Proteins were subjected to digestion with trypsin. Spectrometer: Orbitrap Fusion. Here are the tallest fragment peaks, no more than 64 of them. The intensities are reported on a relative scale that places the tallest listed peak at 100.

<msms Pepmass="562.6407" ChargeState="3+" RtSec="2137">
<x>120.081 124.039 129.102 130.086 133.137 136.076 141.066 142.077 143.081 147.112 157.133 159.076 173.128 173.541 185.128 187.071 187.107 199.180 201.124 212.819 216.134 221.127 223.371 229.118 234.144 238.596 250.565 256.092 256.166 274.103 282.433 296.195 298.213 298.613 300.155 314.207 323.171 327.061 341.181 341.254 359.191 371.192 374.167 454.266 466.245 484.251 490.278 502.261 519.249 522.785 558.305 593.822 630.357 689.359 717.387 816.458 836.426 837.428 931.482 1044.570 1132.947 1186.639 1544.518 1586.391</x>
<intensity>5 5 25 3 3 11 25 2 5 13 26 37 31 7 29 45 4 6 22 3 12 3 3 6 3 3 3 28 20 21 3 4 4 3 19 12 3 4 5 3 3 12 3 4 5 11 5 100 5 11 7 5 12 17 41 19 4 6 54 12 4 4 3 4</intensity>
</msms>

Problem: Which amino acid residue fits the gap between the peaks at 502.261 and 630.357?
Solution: The distance between the peaks is 128.096, which fits the residue mass of lysine (K), 128.095.

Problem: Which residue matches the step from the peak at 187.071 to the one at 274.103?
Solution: The peaks are 87.032 apart, matching serine (S) with residue mass 87.032.

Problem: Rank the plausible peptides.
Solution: GESLLAAIDVSKPGNSK
Conf.: 99%

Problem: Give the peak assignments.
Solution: y1-H2O = 129.102, y1-NH3 = 130.086, internal AA = 143.081, y1 = 147.112, internal LA-CO = 157.133, a2 = 159.076, internal SL-CO = 173.128, internal LA = 185.128, b2 = 187.071, internal VS = 187.107, internal SL = 201.124, y2-H2O = 216.134, internal ID = 229.118, y2 = 234.144, b3-H2O = 256.092, internal LAA = 256.166, b3 = 274.103, internal SLL-H2O = 296.195, internal LLA = 298.213, internal AID = 300.155, internal SLL = 314.207, internal AAID = 371.192, y9^2+ = 466.245, y5-H2O = 484.251, y5 = 502.261, y10^2+ = 522.785, y11^2+ = 558.305, y12^2+ = 593.822, y6 = 630.357, y7 = 717.387, y8 = 816.458, y9 = 931.482, y10 = 1044.570, y12 = 1186.639